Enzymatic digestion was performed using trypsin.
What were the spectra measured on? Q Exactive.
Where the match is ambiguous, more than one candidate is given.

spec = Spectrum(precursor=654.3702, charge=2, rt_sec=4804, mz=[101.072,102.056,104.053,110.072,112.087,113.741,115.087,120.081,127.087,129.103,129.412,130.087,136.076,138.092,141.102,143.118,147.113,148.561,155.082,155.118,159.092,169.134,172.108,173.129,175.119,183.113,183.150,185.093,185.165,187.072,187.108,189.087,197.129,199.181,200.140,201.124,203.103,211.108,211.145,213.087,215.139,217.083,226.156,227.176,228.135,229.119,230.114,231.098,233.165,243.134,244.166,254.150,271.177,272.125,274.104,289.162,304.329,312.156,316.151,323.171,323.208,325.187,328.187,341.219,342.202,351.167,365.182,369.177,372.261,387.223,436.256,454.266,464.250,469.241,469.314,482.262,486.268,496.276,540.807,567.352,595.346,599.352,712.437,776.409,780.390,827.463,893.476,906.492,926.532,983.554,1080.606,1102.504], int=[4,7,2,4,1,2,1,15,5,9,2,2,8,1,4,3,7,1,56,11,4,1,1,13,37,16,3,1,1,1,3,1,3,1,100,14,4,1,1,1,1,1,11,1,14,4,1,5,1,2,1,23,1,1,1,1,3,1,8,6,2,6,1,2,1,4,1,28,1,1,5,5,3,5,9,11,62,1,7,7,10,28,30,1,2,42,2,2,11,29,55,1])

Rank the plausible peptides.
NLPGVDLLPVDR, high, 99%

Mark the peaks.
175.119,y1+
486.268,y4+
599.352,y5+
712.437,y6+
827.463,y7+
926.532,y8+
983.554,y9+
1080.606,y10+
540.807,y10++
228.135,b2+
325.187,b3+
469.241,y4-NH3+
211.108,b2-NH3+
365.182,b4-NH3+
464.250,b5-NH3+
200.140,a2+
127.087,PG-CO internal
155.082,PG internal
169.134,PV-CO internal
183.150,LP-CO internal
197.129,PV internal
199.181,LL-CO internal
201.124,DL-CO internal
211.145,LP internal
227.176,LL internal
229.119,DL internal
254.150,PGV internal
272.125,GVD internal
312.156,PVD internal
328.187,VDL internal
342.202,DLL internal
369.177,PGVD internal
482.262,PGVDL internal
595.346,PGVDLL internal
112.087,Imm-R-NH3

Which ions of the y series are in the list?
y1, y4, y5, y6, y7, y8, y9 and y10.